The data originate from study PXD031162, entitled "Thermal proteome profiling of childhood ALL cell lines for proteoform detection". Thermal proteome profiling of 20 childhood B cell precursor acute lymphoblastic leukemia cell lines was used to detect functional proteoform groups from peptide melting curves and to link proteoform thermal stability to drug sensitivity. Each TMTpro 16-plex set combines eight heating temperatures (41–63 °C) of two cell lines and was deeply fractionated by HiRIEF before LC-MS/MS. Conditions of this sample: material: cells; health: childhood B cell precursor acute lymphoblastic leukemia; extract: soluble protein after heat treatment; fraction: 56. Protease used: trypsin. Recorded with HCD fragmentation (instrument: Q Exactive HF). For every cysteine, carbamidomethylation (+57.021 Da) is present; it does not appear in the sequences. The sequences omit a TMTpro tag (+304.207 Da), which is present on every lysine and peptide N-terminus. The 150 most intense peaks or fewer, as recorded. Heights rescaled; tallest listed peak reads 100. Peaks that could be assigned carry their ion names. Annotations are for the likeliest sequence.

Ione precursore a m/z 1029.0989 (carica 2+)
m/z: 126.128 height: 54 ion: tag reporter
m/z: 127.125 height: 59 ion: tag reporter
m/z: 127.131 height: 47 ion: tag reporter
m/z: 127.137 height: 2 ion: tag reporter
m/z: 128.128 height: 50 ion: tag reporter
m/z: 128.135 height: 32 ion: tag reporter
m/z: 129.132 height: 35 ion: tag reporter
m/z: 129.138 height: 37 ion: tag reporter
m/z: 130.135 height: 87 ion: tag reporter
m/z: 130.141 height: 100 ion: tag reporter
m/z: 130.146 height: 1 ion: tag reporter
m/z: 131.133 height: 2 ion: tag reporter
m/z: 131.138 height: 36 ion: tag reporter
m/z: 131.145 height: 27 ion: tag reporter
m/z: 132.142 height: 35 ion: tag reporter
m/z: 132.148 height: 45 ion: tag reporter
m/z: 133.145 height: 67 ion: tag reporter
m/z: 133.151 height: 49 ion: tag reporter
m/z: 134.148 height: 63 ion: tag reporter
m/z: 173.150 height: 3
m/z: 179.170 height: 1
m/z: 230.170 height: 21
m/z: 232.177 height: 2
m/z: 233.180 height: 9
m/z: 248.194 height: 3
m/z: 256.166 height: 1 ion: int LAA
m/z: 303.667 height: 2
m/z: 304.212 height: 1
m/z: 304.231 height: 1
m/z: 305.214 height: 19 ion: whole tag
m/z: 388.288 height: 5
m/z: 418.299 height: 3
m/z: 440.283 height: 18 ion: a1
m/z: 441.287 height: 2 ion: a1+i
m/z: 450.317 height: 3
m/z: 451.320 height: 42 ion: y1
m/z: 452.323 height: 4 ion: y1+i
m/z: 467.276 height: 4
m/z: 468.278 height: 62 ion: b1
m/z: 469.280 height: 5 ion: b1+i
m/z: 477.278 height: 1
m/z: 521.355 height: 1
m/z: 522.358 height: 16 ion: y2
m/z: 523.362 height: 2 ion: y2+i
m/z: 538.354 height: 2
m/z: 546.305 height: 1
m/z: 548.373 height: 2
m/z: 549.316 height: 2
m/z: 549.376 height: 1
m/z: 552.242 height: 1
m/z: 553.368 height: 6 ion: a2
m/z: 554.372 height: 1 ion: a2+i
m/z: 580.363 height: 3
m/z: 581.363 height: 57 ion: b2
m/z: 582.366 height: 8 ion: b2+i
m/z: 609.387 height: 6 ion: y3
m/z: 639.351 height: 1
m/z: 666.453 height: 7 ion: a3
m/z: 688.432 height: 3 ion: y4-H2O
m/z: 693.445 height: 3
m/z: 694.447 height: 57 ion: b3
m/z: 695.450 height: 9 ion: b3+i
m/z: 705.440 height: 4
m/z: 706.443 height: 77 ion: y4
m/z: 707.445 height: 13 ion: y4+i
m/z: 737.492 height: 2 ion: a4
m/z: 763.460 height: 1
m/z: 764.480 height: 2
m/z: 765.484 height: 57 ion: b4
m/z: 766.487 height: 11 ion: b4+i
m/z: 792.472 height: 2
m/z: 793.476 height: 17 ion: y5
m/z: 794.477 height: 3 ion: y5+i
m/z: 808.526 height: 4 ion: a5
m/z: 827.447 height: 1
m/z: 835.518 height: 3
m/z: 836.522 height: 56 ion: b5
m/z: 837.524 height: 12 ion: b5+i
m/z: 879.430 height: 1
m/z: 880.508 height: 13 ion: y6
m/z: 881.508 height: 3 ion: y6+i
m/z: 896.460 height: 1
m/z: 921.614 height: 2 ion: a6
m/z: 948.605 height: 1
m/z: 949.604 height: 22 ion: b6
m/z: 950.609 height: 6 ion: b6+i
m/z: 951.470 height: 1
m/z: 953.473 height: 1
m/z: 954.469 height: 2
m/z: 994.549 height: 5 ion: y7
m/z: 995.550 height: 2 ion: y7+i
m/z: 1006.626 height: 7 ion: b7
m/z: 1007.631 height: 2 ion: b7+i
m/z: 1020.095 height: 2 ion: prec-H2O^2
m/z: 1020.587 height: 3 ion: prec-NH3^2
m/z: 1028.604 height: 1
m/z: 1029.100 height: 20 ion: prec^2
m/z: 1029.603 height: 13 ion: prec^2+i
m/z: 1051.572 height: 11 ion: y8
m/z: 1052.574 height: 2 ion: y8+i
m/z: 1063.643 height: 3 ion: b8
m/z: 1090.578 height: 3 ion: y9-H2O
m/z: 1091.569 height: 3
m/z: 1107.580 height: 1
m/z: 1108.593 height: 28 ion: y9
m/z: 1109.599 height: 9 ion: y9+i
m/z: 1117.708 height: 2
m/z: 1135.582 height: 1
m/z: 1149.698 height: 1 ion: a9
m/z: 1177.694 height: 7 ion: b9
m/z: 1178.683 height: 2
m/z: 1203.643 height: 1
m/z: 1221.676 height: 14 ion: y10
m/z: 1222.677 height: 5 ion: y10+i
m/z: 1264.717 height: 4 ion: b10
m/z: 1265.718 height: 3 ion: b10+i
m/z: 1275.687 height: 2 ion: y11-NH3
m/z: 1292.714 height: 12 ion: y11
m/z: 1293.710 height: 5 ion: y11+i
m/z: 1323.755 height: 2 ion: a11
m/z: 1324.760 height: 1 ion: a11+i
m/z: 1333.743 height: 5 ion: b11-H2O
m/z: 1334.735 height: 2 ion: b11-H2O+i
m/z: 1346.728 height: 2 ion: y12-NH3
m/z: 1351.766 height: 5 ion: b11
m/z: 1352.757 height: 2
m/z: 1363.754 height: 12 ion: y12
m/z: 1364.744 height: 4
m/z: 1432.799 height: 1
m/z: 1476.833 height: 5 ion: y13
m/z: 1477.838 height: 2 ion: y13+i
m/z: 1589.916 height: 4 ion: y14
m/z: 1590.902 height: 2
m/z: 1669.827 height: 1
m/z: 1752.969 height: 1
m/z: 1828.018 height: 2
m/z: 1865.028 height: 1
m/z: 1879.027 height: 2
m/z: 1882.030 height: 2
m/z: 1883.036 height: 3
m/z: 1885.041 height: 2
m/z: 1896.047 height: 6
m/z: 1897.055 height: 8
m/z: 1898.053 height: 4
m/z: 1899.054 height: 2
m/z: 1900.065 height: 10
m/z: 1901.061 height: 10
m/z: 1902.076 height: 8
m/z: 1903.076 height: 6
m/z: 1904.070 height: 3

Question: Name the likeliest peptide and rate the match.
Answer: YLLAALGGNSSPSAK (confident, 99%)

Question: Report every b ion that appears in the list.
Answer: b1, b2, b3, b4, b5, b6, b7, b8, b9, b10 and b11.

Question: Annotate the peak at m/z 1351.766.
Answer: m/z 1351.766 is labelled b11, which refers to the first 11 residues (YLLAALGGNSS), charge 1+.

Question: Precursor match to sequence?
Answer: The expected m/z is 1029.0980, making the error +0.9 ppm.

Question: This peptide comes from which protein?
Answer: Large ribosomal subunit protein P2 (RPLP2, P05387), residues 7 to 21.